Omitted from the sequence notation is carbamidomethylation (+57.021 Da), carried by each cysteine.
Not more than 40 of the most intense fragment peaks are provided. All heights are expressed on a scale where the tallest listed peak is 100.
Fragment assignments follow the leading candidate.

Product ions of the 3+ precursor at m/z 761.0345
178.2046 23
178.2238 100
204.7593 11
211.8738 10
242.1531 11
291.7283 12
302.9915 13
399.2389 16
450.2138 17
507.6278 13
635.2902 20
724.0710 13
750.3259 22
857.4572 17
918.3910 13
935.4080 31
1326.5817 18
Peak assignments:
m/z 935.4080: y9
m/z 750.3259: y7
m/z 635.2902: y6
m/z 1326.5817: y12
m/z 450.2138: y4
m/z 399.2389: int. K[GG]GV
m/z 918.3910: y9-NH3
Hits:
1. SEK[GG]GVIQVYDLGQDGQGMSR - 90%
Matched intensity: 38% | Precursor neutral mass: 2280.082 Da

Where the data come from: Sample organism: Homo sapiens. Enzyme: trypsin. MS2 spectra: HCD, acquired on Orbitrap Fusion Lumos.